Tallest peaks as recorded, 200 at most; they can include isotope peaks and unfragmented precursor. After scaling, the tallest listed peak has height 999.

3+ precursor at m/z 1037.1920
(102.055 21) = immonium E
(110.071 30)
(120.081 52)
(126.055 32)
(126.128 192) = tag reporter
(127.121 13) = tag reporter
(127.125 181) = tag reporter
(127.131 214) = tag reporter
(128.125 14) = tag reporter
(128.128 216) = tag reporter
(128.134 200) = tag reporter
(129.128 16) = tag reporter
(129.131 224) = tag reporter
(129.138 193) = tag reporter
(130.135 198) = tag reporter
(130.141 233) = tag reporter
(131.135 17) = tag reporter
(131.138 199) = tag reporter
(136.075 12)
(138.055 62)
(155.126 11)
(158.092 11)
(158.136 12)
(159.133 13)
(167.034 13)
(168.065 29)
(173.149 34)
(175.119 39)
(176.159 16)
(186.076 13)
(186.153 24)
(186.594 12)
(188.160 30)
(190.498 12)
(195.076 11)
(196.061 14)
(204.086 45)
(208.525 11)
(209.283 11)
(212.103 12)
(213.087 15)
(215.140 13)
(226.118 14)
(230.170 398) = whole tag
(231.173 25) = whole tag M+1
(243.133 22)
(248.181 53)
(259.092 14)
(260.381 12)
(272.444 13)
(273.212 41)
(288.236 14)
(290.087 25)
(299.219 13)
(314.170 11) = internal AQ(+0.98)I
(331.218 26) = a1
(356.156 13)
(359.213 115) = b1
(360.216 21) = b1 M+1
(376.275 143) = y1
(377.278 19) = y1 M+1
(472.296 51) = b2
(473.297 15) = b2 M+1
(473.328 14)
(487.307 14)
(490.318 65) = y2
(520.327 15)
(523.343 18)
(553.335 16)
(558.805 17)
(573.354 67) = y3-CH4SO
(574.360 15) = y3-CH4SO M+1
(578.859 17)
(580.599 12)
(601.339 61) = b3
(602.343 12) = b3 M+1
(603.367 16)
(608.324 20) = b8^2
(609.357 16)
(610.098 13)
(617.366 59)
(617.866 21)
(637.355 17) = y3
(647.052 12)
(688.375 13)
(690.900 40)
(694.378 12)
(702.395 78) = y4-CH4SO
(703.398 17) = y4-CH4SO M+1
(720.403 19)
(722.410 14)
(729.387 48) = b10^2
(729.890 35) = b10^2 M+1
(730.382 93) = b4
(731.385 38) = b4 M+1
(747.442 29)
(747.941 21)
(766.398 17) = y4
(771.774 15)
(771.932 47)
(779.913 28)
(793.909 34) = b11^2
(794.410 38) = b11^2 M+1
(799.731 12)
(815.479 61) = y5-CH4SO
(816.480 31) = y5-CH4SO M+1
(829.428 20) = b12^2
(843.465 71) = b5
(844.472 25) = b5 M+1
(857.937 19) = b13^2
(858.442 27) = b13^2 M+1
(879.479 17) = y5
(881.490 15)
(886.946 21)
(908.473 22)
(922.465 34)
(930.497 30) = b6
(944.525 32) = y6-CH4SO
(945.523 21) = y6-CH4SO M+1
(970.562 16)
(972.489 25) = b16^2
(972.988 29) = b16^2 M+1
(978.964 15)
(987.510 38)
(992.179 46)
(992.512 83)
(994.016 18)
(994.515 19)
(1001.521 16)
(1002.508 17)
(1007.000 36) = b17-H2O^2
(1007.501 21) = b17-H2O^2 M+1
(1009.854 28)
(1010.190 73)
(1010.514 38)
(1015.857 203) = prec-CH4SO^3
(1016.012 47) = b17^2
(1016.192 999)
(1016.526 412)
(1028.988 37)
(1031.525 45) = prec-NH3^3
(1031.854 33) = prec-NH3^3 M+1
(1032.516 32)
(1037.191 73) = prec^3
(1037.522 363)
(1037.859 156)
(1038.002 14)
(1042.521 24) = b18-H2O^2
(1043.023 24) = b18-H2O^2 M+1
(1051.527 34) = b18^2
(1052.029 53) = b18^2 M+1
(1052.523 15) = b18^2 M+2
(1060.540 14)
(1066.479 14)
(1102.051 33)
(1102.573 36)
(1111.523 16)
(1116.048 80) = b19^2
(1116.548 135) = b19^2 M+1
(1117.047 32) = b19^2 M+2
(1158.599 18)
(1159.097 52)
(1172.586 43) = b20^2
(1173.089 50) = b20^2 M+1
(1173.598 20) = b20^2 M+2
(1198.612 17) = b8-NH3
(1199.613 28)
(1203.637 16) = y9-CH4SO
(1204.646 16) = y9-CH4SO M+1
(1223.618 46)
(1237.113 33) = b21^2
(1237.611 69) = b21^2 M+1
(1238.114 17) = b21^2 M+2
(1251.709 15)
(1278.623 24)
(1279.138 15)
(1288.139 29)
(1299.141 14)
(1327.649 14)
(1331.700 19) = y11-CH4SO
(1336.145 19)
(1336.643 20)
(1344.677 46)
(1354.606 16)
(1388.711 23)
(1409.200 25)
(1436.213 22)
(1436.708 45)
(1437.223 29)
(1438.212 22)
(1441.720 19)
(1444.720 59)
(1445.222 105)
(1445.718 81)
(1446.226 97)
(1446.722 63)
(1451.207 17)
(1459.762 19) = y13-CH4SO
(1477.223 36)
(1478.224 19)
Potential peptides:
#1 (+229.16)-ELEEISERLEEAGGATSAQ(+0.98)IEM(+15.99)NK(+229.16) | 90%
Molecular formula: C124[13C]8H219N31[15N]2O50S | Calculated monoisotopic mass: 3108.5538 Da | Precursor mass error: +0.1 ppm | Matched intensity: 51% | Backbone bonds with an ion: 19 of 23 | Observed mass: 3108.554 Da

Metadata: The analysed material came from Mus musculus. The sample: strain: C57BL/6J; material: quadriceps muscle; extract: TiO2 phosphopeptide enrichment (acetyl-lysine flow-through); sex: female; mixed groups: young, aged, aged + Corylin, pooled reference. Proteolysis: trypsin. Measured on Orbitrap Fusion Lumos.